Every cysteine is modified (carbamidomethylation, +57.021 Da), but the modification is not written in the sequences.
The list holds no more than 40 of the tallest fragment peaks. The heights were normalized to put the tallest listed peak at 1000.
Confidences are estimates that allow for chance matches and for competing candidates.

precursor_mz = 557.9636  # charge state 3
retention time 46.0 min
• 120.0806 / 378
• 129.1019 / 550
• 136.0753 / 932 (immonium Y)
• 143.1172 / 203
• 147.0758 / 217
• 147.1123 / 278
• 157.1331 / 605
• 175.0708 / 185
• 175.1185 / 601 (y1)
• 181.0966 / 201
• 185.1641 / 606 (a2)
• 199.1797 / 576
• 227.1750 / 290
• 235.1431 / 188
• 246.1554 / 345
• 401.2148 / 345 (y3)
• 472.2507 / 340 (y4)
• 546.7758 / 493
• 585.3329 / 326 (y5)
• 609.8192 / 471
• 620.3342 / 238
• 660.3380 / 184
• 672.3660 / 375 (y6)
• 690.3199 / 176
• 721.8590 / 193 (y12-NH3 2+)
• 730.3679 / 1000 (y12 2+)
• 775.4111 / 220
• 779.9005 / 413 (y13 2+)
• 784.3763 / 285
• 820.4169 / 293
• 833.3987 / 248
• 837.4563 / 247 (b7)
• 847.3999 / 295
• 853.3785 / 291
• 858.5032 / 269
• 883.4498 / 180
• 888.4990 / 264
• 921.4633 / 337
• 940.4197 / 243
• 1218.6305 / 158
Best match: LVERPQNYSLAPER
Est. probability: 99%
Alternative assignments: none close
Mods: none; Chemical formula: C73H118N22O23; Calculated monoisotopic mass: 1670.8740 Da; Share of listed intensity explained: 38%; Cleavages seen: 8 of 13; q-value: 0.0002; Neutral mass: 1670.869 Da; Order not shown by the fragments: E3-N7, P12-E13

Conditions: Sample species: Arabidopsis thaliana. Conditions of this sample: genotype: PRR9:PRR9-GFP transgenic; material: seedlings; treatment: blue light 40 µmol m-2 s-1; time: 5 h blue light from ZT0 (ZT5); medium: MS medium with 3% sucrose; extract: GFP-Trap immunoprecipitation of PRR9-GFP, on-bead trypsin digest. The protease here was trypsin. Instrument: Orbitrap Fusion Lumos (fragmentation by HCD).